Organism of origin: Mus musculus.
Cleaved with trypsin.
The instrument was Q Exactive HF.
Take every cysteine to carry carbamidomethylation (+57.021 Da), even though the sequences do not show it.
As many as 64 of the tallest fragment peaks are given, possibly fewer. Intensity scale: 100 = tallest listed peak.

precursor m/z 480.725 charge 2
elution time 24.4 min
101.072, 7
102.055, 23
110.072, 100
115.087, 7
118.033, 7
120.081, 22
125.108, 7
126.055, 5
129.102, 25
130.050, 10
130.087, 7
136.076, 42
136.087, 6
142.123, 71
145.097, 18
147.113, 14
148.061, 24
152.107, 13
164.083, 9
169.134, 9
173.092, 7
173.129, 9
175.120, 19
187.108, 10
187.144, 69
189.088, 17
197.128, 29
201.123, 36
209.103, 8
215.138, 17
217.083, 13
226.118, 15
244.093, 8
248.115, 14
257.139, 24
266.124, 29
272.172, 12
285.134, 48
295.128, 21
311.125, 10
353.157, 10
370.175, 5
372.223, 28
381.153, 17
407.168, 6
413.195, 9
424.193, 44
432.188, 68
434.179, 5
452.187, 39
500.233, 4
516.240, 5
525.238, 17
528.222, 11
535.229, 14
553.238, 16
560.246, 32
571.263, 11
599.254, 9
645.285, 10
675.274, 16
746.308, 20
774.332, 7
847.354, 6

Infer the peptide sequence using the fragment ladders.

A neutral mass of 959.435 Da follows from the precursor at m/z 480.725 with charge 2+.

y series, read from the C-terminus, beginning at water plus a proton (19.018):
y1 148.061: +129.043 = E
y2 295.128: +147.067 = F
y3 432.188: +137.060 = H
y ion 560.246: +128.058 = a gap that could be Q, or A + G
y ion 675.274: +115.028 = D
y ion 746.308: +71.034 = A
y ion 847.354: +101.046 = T
What remains between the final y ion and the whole peptide (MH+)? 113.09 = L/I

From these steps alone: LTAD(128.058 Da)HFE. Read L as L or I.

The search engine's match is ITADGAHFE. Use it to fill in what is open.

- GA: calculated 128.059, observed 128.058
Its calculated mass is 959.435 Da, and the precursor gives 959.435.

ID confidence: high, 99%
Identified fragments: 148.061 [y1+], 295.128 [y2+], 432.188 [y3+], 560.246 [y5+], 675.274 [y6+], 746.308 [y7+], 847.354 [y8+], 215.138 [b2+], 130.050 [y1-H2O+], 197.128 [b2-H2O+], 187.144 [a2+], 244.093 [int. ADG], 266.124 [int. GAH], 381.153 [int. DGAH], 413.195 [int. GAHF], 102.055 [imm. E], 110.072 [imm. H], 120.081 [imm. F]